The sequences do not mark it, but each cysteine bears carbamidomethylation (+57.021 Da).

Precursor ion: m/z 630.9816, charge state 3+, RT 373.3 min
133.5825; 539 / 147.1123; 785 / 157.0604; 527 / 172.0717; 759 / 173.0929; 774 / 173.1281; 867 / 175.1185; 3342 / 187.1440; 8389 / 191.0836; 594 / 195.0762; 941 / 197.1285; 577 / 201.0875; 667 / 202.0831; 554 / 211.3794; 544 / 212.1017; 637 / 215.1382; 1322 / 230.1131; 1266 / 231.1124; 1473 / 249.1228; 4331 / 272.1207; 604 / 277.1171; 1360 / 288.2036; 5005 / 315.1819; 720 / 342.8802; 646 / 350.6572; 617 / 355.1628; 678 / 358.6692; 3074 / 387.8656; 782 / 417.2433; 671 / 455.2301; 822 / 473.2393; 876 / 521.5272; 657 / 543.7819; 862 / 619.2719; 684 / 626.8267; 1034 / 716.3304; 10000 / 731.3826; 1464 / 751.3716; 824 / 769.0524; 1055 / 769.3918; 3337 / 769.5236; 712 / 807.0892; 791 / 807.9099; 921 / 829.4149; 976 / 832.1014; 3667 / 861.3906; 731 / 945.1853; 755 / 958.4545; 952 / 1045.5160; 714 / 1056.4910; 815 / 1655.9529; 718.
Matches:
1. EFLTQWKEIPNNSER	0.99
PTMs: none
Precursor error: -2.2 ppm
Cleavages seen: 8 of 14
Protein: AP complex subunit beta (TRIADDRAFT_57237, B3RYW3)
Observed mass: 1889.923 Da
Marked peaks: 175.1185 -> y1, 249.1228 -> a2, 277.1171 -> b2, 358.6692 -> y6(2+), 473.2393 -> b4-H2O, 543.7819 -> y9(2+), 619.2719 -> y5, 716.3304 -> y6, 751.3716 -> y12(2+), 807.9099 -> y13(2+), 829.4149 -> y7, 958.4545 -> y8

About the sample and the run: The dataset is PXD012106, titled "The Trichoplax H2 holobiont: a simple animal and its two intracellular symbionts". This one is from Trichoplax sp. H2. Experimental condition: material: whole animals. Protein digestion was performed with trypsin. Instrument: Q Exactive; fragmentation: HCD.